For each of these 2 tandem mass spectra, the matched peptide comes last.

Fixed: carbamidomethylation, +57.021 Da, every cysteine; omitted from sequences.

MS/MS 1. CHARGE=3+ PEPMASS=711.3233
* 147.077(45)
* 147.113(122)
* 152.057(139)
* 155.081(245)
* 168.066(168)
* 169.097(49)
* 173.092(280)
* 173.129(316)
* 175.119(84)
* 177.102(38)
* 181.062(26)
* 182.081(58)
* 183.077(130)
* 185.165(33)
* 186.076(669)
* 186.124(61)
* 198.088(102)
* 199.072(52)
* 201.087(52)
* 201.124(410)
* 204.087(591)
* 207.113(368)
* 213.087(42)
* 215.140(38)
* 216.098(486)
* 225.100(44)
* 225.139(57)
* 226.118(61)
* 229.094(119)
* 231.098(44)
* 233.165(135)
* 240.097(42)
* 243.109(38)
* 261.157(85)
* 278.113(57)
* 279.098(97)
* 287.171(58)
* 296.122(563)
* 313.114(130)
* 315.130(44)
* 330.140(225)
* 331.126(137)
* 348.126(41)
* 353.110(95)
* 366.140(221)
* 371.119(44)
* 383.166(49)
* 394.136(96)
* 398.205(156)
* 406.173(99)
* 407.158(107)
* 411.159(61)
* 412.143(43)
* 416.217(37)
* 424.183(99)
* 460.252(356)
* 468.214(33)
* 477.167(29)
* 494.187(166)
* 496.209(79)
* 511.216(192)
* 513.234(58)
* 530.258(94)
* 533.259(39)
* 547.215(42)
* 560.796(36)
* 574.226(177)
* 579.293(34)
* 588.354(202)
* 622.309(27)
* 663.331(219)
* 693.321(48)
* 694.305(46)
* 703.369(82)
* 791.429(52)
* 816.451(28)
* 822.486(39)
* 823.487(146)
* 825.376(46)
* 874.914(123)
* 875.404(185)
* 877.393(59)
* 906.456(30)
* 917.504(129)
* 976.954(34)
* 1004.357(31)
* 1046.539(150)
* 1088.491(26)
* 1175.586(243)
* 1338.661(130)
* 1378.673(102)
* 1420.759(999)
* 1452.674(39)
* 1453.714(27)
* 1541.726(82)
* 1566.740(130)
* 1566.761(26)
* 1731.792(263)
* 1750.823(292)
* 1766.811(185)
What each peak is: y1 +R (175.119); y4 +PTS (460.252); y5 +K (588.354); y6 +D (703.369); y7 +L (816.451); y8 +T (917.504); y9 +E (1046.539); y10 +E (1175.586); y11 +Y (1338.661); y12 +N (1452.674); y13 +N (1566.740); b2 +EA (201.087); b3 +N (315.130); y10-H2O^2 (579.293); b2-H2O (183.077); b4-H2O (411.159); b4-NH3 (412.143); b5-H2O (574.226); b12-NH3^2 (694.305); a2 (173.092); HexNAc-2H2O (168.066); HexNAc-H2O (186.076); HexNAc (204.087); HexHexNAc (366.140); Y0 (1766.811); int. NYE (407.158)
Top hit: EANNYEETLDKPTSR, carrying O-linked sugar of composition HexNAc1Hex1 (+365.132 Da) at an undetermined site 0.90

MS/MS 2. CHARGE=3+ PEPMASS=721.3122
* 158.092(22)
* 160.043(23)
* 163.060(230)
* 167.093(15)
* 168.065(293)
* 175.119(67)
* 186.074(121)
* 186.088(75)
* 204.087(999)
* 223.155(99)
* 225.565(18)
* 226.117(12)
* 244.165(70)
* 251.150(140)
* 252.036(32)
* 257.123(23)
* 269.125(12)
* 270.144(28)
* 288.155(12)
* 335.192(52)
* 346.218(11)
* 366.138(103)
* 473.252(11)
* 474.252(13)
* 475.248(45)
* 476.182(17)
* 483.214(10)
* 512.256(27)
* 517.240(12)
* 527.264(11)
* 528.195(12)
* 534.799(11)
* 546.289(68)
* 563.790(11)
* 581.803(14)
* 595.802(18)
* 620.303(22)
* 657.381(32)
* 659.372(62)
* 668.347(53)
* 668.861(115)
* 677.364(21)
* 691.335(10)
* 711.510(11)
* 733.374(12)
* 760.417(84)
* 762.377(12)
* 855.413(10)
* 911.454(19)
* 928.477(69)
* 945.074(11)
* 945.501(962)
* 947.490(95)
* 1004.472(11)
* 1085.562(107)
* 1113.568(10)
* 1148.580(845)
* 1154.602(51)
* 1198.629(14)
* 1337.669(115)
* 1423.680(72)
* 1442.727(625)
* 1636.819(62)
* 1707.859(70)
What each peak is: y4 (475.248); y5 +A (546.289); y6 +L (659.372); y7 +T (760.417); b2 +NA (186.088); b3-H2O (269.125); a2 (158.092); HexNAc-2H2O (168.065); HexNAc-H2O (186.074); HexNAc (204.087); HexHexNAc (366.138); Y0^2 (473.252); Hex2HexNAc (528.195); Y0 (945.501); Y1 (1148.580)
Top hit: N[Glycan:HexNAc2Hex5]ATLAEQAK 0.90
Bond coverage: 4 of 8
Protein: Hypoxia up-regulated protein 1 (Hyou1, Q9JKR6)
Taxon: Mus musculus

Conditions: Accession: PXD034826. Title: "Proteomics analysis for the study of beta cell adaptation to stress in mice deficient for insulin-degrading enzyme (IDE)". Sample species: Mus musculus. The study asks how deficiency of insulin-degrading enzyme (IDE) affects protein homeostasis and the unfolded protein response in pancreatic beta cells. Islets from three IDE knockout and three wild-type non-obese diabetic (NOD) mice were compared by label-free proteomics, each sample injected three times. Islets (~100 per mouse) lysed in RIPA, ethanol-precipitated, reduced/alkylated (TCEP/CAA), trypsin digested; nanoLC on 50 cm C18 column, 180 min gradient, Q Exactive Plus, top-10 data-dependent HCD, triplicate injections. Proteins were cut into peptides with trypsin. Processing: isotope clusters collapsed and converted to charge 1; other peaks left as measured.